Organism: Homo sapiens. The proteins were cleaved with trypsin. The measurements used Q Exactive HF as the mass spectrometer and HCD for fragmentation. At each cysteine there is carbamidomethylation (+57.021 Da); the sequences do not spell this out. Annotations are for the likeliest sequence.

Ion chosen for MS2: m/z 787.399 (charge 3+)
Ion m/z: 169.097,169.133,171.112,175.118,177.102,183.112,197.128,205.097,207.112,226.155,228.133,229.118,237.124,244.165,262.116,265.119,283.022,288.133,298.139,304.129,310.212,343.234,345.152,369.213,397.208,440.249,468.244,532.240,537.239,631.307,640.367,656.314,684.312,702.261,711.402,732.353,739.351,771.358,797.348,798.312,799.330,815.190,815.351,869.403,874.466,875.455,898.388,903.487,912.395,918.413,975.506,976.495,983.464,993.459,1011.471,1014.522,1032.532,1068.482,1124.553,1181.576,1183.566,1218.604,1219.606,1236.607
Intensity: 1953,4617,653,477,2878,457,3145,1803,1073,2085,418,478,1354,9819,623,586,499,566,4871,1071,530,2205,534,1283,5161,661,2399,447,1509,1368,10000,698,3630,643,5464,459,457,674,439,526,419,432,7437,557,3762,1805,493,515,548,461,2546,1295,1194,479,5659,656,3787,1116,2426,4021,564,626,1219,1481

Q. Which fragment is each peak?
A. 244.165 [y2], 343.234 [y3], 640.367 [y6], 711.402 [y7], 874.466 [y8], 975.506 [y9], 1032.532 [y10], 228.133 [b2], 537.239 [b5], 684.312 [b6], 815.351 [b7], 912.395 [b8], 1011.471 [b9], 1124.553 [b10], 1181.576 [b11], 226.155 [y2-H2O], 1014.522 [y10-H2O], 1218.604 [y12-H2O], 1219.606 [y12-NH3], 797.348 [b7-H2O], 993.459 [b9-H2O], 656.314 [b12-NH3^2], 169.097 [int. AP], 169.133 [int. PV-CO], 171.112 [int. LG], 177.102 [int. GF-CO], 197.128 [int. PV], 205.097 [int. GF], 229.118 [int. EV], 237.124 [int. TY-CO], 262.116 [int. GFG], 265.119 [int. TY], 298.139 [int. PAE], 310.212 [int. PVL], 397.208 [int. PAEV]

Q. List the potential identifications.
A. LNDGHFMPVLGFGTYAPAEVPK (prob. 0.99)

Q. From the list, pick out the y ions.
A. y2, y3, y6, y7, y8, y9 and y10.